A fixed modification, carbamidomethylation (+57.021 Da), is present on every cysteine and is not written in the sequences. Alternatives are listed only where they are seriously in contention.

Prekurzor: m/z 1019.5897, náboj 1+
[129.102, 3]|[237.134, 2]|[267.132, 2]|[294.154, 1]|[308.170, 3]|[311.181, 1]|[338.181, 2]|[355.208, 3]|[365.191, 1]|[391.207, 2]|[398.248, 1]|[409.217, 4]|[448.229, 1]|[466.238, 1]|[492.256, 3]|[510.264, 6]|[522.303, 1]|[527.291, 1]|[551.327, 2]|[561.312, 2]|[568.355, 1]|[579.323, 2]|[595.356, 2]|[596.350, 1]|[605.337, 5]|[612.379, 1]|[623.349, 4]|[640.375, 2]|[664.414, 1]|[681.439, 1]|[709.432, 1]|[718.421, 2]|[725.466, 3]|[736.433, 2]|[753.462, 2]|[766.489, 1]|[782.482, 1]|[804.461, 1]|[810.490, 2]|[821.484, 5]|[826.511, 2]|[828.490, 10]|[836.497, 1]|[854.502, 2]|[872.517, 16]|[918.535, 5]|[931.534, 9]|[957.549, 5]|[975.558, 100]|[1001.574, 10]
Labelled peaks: y2+ 267.132; b3+ 355.208; b4-NH3+ 409.217; b5-NH3+ 510.264; b5+ 527.291; a6+ 612.379; b6-NH3+ 623.349; b6+ 640.375; a7+ 725.466; b7-NH3+ 736.433; b7+ 753.462; y7-NH3+ 804.461; y7+ 821.484; a8+ 826.511; b8-H2O+ 836.497; b8+ 854.502; y8+ 918.535; precursor-H2O+ 1001.574
Call: TPRATLITF
Posterior probability: 0.99
Elemental formula: C47H78N12O13
Monoisotopic mass: 1018.5811 Da
Precursor error: +1.3 ppm
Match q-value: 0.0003
Neutral mass: 1018.582 Da

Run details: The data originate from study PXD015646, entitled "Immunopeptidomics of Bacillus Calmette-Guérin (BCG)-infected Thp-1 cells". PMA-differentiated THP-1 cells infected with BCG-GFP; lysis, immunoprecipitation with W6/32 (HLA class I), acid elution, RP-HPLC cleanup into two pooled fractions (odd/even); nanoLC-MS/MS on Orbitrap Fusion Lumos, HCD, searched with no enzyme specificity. Experimental condition: organism: Homo sapiens infected with Mycobacterium bovis BCG; strain: THP-1; material: macrophage-like cells (PMA-differentiated); treatment: infection with BCG-GFP; extract: HLA class I-bound peptides (W6/32 immunoprecipitation); fraction: pooled odd HPLC fractions. No protease step here; the peptides were measured undigested. The mass spectrometer used for acquisition was Orbitrap Fusion Lumos.